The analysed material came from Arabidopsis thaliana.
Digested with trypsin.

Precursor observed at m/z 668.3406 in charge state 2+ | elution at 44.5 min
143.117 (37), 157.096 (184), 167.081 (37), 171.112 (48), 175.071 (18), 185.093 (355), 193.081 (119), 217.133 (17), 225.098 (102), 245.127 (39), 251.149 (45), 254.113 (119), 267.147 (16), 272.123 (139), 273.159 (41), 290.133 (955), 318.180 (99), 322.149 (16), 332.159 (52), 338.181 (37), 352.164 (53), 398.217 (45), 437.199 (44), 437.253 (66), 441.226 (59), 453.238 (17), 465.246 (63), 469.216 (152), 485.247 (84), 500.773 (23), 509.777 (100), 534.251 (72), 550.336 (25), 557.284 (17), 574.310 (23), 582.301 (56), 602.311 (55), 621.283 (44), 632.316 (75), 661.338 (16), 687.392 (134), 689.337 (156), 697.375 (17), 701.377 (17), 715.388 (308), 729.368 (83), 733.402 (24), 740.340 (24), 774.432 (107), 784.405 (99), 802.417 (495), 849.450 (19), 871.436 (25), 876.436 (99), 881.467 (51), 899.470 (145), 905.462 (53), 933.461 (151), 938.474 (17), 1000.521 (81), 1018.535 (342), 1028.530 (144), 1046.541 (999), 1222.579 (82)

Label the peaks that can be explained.
y2 +SS	193.081
y3 +P	290.133
y4 +F	437.199
y5 +P	534.251
y6 +S	621.283
y11	1222.579
b2 +LG	171.112
b3 +F	318.180
b4 +F	465.246
b6 +LH	715.388
b7 +S	802.417
b8 +P	899.470
b9 +F	1046.541
y2-H2O	175.071
y3-H2O	272.123
b6-H2O	697.375
b7-H2O	784.405
b8-H2O	881.467
b9-H2O	1028.530
a2	143.117
a4	437.253
a6	687.392
int SP-CO	157.096
int SP-H2O	167.081
int SP	185.093
int PF-CO	217.133
int HS	225.098
int PF	245.127
int LH	251.149
int HSP	322.149
int SPF	332.159
int LHS	338.181
int GFF	352.164
int FLH	398.217
int HSPF	469.216
int FLHS	485.247

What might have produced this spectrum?
LGFFLHSPFPSS
Assignment confidence: firm
Not ruled out: none

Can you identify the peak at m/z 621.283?
Peak m/z 621.283 -> y6: the last 6 residues (SPFPSS), charge 1+.

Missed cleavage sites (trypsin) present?
There are none.

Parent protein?
Probable alpha,alpha-trehalose-phosphate synthase [UDP-forming] 10 (TPS10, O80738), residues 225 to 236 (not unique: other genes encoding it, 13).

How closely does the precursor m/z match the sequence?
The error is +0.5 ppm, given a calculated m/z of 668.3402.